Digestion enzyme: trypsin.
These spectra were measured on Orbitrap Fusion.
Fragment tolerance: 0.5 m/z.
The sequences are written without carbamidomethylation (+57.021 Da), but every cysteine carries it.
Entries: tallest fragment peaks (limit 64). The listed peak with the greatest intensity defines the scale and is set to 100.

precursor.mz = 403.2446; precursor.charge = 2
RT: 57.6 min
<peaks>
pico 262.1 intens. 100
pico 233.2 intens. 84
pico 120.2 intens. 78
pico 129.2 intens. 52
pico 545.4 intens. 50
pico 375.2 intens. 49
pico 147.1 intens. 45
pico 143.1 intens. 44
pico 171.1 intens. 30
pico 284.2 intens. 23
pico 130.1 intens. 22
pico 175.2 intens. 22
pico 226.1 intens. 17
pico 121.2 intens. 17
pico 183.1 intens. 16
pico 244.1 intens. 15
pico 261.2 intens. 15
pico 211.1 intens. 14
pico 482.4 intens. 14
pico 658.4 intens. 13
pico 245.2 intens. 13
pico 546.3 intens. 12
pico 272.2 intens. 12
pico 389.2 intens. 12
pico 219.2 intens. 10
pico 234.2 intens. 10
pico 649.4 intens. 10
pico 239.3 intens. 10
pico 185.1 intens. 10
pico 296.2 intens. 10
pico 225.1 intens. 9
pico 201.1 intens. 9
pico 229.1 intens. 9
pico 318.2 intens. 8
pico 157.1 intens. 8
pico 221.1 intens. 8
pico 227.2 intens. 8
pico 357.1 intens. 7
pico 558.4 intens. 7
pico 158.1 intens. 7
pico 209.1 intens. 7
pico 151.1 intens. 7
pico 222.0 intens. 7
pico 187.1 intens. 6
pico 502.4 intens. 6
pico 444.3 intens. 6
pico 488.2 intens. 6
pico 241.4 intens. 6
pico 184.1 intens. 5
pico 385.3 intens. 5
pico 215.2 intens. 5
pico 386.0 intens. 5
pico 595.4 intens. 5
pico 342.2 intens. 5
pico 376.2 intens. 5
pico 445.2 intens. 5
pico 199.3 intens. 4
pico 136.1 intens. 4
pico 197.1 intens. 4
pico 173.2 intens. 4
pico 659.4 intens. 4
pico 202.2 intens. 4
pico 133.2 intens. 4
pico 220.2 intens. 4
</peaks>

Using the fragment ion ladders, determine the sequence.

Precursor m/z 403.2446 at 2+ works out to 804.475 Da neutral mass.

From a start of water plus a proton (19.018), the y ions read from the C-terminal end:
y1 147.1: +128.1 = K/Q
y2 262.1: +115.0 = D
y3 375.2: +113.1 = L/I
y4 488.2: +113.0 = L/I
y5 545.4: +57.2 = G
y6 658.4: +113.0 = L/I
Remaining mass between the last y ion and MH+: 147.1 = F

b series | from N-terminus | start H+ (1.007):
b2 261.2: +260.2 = a gap that may be E + M, or F + L/I, or L/I + M(+15.99), or P + Y (this step gives no order)
b3 318.2: +57.0 = G
b? 659.4: +341.2 = an open gap
From: last b ion; to: whole peptide (MH+ - H2O); difference: 128.1 = K/Q

The matching sequence is FLGIIDK, which has a calculated mass of 804.475 Da. Note that the steps do not separate L from I or K from Q.

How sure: 99%
Ion assignments: 129.2 y1-H2O | 147.1 y1 | 233.2 a2 | 244.1 y2-H2O or b2-NH3 | 261.2 b2 | 262.1 y2 | 318.2 b3 | 375.2 y3 | 376.2 y3 M+1 | 488.2 y4 | 545.4 y5 | 546.3 y5 M+1 | 658.4 y6 | 659.4 b6